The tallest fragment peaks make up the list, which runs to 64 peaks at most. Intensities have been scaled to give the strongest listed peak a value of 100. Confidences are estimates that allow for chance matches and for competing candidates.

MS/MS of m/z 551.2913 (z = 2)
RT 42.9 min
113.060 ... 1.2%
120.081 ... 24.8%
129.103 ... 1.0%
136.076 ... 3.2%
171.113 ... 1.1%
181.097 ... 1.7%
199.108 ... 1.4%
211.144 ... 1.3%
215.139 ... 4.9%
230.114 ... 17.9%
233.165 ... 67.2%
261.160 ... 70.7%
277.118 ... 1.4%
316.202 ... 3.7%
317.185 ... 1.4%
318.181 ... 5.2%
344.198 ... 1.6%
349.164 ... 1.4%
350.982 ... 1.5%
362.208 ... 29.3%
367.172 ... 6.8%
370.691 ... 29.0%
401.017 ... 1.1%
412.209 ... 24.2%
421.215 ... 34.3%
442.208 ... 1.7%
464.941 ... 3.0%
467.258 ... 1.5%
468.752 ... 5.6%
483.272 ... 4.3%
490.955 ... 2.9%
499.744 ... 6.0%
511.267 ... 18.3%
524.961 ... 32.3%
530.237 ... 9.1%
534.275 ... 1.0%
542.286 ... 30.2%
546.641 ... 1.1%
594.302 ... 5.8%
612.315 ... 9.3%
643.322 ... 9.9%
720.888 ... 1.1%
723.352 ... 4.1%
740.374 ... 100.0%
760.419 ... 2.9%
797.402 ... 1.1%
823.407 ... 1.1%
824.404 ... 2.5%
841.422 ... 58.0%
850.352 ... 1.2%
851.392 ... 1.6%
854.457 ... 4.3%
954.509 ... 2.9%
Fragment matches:
ion	m/z
imm. F	120.081
imm. Y	136.076
internal TP-28	171.113
internal TP-18	181.097
internal TP	199.108
internal PI	211.144
internal LT	215.139
y(2)	230.114
a(2)	233.165
b(2)	261.160
b(3)-18	344.198
y(3)-18	349.164
b(3)	362.208
y(3)	367.172
y(6)^2	370.691
y(7)-18^2	412.209
y(7)^2	421.215
y(8)-18^2	468.752
internal PIYH	511.267
y(4)	530.237
prec-18^2	542.286
y(5)	643.322
y(6)-17	723.352
y(6)	740.374
y(7)-18	823.407
y(7)	841.422
b(7)-18	854.457
y(8)	954.509
Assignment: FLTPIYHPN - confident, 99%
Formula: C54H76N12O13
Explained intensity: 85%
Bonds covered: 7 of 8
Protein match: Ubiquitin-conjugating enzyme E2 T (UBE2T, Q9NPD8)
Location: 70-78
Measured neutral mass: 1100.568 Da
Stretches of unproven order: P8-N9

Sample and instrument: The sample derives from Homo sapiens. Fragmentation was carried out by HCD.